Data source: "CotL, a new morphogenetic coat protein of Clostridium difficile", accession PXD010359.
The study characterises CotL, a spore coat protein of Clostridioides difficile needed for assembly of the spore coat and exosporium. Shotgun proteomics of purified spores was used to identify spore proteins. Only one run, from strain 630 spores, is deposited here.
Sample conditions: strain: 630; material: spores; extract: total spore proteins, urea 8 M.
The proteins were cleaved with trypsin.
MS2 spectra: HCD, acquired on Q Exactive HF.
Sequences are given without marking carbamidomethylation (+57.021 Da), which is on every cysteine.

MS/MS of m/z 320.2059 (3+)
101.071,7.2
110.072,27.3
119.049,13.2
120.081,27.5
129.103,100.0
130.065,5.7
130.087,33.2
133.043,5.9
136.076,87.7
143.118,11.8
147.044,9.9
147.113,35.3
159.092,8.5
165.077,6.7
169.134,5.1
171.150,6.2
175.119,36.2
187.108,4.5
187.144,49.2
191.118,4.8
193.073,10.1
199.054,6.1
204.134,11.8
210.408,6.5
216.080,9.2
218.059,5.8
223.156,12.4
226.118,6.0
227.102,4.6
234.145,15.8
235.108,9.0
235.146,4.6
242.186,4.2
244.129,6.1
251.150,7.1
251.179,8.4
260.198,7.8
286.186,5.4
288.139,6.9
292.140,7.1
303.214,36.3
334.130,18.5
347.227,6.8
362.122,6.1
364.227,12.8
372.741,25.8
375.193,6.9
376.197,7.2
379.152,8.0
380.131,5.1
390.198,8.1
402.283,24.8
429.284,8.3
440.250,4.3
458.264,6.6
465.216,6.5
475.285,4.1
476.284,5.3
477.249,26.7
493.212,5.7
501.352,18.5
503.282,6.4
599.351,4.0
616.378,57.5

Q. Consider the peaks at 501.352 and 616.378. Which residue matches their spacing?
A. With a residue mass of 115.027, aspartate (D) matches the gap of 115.026.

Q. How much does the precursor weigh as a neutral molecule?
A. Neutral mass = 3 × (m/z − 1.00728) = 957.596 Da.

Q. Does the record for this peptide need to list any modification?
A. No modifications to list.

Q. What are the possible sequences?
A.
- TLKDVVKR (confidence 99%)

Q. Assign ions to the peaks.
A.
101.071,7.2 [?]
110.072,27.3 [?]
119.049,13.2 [?]
120.081,27.5 [?]
129.103,100.0 [?]
130.065,5.7 [?]
130.087,33.2 [?]
133.043,5.9 [?]
136.076,87.7 [?]
143.118,11.8 [?]
147.044,9.9 [?]
147.113,35.3 [?]
159.092,8.5 [?]
165.077,6.7 [?]
169.134,5.1 [?]
171.150,6.2 [?]
175.119,36.2 [y1]
187.108,4.5 [?]
187.144,49.2 [a2]
191.118,4.8 [?]
193.073,10.1 [?]
199.054,6.1 [?]
204.134,11.8 [?]
210.408,6.5 [?]
216.080,9.2 [?]
218.059,5.8 [?]
223.156,12.4 [?]
226.118,6.0 [?]
227.102,4.6 [?]
234.145,15.8 [?]
235.108,9.0 [?]
235.146,4.6 [?]
242.186,4.2 [?]
244.129,6.1 [?]
251.150,7.1 [?]
251.179,8.4 [y4^2]
260.198,7.8 [?]
286.186,5.4 [y2-NH3]
288.139,6.9 [?]
292.140,7.1 [?]
303.214,36.3 [y2]
334.130,18.5 [?]
347.227,6.8 [?]
362.122,6.1 [?]
364.227,12.8 [y6-NH3^2]
372.741,25.8 [y6^2]
375.193,6.9 [?]
376.197,7.2 [?]
379.152,8.0 [?]
380.131,5.1 [?]
390.198,8.1 [?]
402.283,24.8 [y3]
429.284,8.3 [y7^2]
440.250,4.3 [b4-H2O]
458.264,6.6 [b4]
465.216,6.5 [?]
475.285,4.1 [?]
476.284,5.3 [?]
477.249,26.7 [?]
493.212,5.7 [?]
501.352,18.5 [y4]
503.282,6.4 [?]
599.351,4.0 [y5-NH3]
616.378,57.5 [y5]